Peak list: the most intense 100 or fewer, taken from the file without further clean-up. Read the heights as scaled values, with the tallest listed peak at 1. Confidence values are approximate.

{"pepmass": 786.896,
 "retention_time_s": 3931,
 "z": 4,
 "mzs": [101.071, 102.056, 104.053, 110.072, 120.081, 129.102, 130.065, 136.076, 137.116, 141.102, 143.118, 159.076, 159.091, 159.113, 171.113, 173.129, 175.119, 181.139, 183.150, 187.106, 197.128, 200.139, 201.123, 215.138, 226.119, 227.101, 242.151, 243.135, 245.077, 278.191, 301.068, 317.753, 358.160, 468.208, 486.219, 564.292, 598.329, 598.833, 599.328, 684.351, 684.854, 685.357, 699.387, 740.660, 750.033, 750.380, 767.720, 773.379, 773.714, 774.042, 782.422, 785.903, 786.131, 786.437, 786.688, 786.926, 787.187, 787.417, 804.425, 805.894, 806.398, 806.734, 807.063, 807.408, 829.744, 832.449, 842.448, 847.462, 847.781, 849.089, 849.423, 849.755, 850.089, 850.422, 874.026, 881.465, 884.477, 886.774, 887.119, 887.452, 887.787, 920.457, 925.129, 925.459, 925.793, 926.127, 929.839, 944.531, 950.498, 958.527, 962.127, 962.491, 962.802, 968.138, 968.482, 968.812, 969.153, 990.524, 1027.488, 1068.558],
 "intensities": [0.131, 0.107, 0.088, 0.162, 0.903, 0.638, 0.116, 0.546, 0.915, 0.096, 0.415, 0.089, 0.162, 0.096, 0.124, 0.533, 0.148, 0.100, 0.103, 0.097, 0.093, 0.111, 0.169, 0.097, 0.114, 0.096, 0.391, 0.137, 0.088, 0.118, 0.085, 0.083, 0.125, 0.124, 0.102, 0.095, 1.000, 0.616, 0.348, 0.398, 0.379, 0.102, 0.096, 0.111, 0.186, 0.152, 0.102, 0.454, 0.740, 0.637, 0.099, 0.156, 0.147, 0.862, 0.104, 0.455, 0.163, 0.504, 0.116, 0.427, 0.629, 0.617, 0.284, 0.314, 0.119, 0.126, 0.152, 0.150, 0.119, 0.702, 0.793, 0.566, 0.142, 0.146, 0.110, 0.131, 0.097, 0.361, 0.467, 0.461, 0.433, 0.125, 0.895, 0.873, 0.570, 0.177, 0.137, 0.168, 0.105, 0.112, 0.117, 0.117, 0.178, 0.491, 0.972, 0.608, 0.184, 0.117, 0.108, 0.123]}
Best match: AGLEDLQVAFRAFDQDGDGHITVDELRR with an M+1 precursor (90%)
Explained intensity: 48% | Bond coverage: 10 of 27 | Protein: Calmodulin-like protein 5 (CALML5, Q9NZT1) | Protein positions: 78-105 | Protein's organism: Homo sapiens | Order not shown by the fragments: A1-L3, A9-D14, Q15-D16, G17-D18, G19-R27
Peaks accounted for: 598.329 (y10²⁺); 120.081 (immonium F); 925.129 (y24³⁺); 925.459 (y24³⁺ iso1); 849.423 (y22³⁺ iso1); 773.714 (y20³⁺ iso1); 849.089 (y22³⁺); 774.042 (y20³⁺ iso2); 806.398 (y21³⁺); 806.734 (y21³⁺ iso1); 598.833 (y10²⁺ iso1); 925.793 (y24³⁺ iso2); 849.755 (y22³⁺ iso2); 968.138 (y25³⁺); 773.379 (y20³⁺); 805.894 (y14²⁺); 684.351 (y12²⁺); 242.151 (b3); 684.854 (y12²⁺ iso1); 886.774 (y23³⁺); 807.063 (y21³⁺ iso2); 926.127 (y24³⁺ iso3); 110.072 (immonium H); 175.119 (y1); 850.089 (y22³⁺ iso3); 101.071 (a2); 358.160 (int. LED); 468.208 (b5-H2O); 102.056 (immonium E); 486.219 (b5); 685.357 (y12²⁺ iso2)

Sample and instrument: Taxonomy: Homo sapiens. The study combines limited proteolysis with SILAC to find proteins whose conformation differs between the non-tumorigenic breast epithelial cell line MCF-10A and the breast cancer cell line MCF-7. Lysates from the two labelled cell lines were mixed and digested either with proteinase K then trypsin, or with trypsin alone. MCF-7 versus MCF-7 mixes served as a null control. The sample: strain: MCF-7; material: cell lysate; method: SILAC, Q Exactive; silac pair: MCF-7 vs MCF-7 control. Proteins were proteolysed with trypsin. Spectra were acquired by HCD fragmentation.